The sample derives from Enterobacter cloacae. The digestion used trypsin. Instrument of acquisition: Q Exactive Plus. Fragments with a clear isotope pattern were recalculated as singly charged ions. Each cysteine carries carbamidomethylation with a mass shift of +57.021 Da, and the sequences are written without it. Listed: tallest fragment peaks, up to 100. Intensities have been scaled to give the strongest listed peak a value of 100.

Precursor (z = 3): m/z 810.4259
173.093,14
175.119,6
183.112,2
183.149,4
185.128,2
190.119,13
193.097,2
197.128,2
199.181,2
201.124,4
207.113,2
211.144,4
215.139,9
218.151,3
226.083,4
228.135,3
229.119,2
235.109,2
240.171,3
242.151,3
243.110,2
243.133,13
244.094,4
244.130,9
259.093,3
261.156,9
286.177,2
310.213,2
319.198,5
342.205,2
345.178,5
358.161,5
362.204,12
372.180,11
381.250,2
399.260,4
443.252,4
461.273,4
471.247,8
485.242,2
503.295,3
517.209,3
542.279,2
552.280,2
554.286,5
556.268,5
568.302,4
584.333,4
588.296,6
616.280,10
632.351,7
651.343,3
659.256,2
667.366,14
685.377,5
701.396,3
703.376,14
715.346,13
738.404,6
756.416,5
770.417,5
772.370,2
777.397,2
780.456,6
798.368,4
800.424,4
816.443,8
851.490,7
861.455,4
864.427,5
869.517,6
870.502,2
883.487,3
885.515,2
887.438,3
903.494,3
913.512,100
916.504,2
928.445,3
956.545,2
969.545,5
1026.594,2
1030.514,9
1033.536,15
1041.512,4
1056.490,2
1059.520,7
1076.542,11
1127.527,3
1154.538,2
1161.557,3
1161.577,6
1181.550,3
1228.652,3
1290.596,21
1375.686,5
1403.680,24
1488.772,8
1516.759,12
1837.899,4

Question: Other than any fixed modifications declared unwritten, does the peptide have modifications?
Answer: No, none to report.

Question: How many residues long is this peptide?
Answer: It has 20 residues.

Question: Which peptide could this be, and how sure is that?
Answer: YAQLRPWDMELIPLAEQISR (99%)

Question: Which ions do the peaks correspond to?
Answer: 175.119 y(1), 207.113 a(2), 235.109 b(2), 503.295 y(4), 632.351 b(5), 703.376 y(6), 913.512 y(8), 1026.594 y(9), 1030.514 b(8), 1161.557 b(9), 1290.596 b(10), 1375.686 a(11), 1403.680 b(11), 1488.772 a(12), 1516.759 b(12)

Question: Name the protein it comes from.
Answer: DNA replication and repair protein RecF (recF, A0A144QU27), residues 171 to 190.

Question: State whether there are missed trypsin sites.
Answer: Zero missed sites.

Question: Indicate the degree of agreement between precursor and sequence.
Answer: The calculated m/z comes out at 810.4264, for an error of -0.6 ppm.

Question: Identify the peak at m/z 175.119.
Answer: Ion y(1) is the peak at m/z 175.119: the last residue (R), charge 1+.